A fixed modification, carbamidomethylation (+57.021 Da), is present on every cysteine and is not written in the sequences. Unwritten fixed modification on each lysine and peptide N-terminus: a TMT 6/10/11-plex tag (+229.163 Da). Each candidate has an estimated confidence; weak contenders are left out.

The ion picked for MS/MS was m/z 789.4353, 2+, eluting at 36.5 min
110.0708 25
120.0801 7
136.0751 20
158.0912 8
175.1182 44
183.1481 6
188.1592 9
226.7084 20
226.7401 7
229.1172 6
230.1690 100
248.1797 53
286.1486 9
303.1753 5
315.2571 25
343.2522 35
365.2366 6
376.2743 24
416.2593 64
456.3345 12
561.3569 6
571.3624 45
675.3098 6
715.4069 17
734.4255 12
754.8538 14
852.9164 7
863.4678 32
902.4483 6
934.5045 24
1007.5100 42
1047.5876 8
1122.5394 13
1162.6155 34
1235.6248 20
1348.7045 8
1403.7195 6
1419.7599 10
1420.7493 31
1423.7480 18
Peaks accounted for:
mz,ion
230.1690,cleaved tag
416.2593,y3+
571.3624,b3+
175.1182,y1+
1007.5100,y8+
343.2522,b1+
1162.6155,b8+
863.4678,b5+
315.2571,a1+
934.5045,b6+
1235.6248,y10+
136.0751,immonium Y
715.4069,y6+
1122.5394,y9+
734.4255,b4+
456.3345,b2+
286.1486,y2-NH3+
158.0912,y1-NH3+
1047.5876,b7+
229.1172,int. LD
303.1753,y2+
Shortlist: {"LLDYEALDLQR": "99%"}
Modifications: only the fixed ones; Calculated mass: 1576.8664 Da; Bond coverage: 10 of 10; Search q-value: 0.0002; Precursor neutral mass: 1576.856 Da

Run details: Sample species: Arabidopsis thaliana. Sample details: material: whole seedlings. The proteins underwent trypsin digestion. These are HCD spectra acquired on Q Exactive.